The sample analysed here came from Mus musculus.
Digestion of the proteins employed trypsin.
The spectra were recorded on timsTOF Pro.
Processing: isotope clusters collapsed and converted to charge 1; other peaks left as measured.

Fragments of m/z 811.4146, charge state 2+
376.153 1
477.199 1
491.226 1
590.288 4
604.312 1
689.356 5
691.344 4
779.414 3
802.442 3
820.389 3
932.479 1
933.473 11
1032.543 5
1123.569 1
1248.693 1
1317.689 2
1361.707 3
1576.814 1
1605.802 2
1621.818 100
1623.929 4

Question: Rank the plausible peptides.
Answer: LM(ox)DK(hib)VLESLSC(cam)PK
Confidence: 90%

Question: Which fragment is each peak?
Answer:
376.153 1 b(3)+
477.199 1 internal M(ox)DK(hib)
491.226 1 y(4)+
590.288 4 b(4)+
604.312 1 y(5)+
689.356 5 b(5)+
691.344 4 y(6)+
779.414 3 parent-CH4SO++
802.442 3 b(6)+
820.389 3 y(7)+
932.479 1 ?
933.473 11 y(8)+
1032.543 5 y(9)+
1123.569 1 ?
1248.693 1 ?
1317.689 2 ?
1361.707 3 y(11)+
1576.814 1 ?
1605.802 2 ?
1621.818 100 parent+
1623.929 4 ?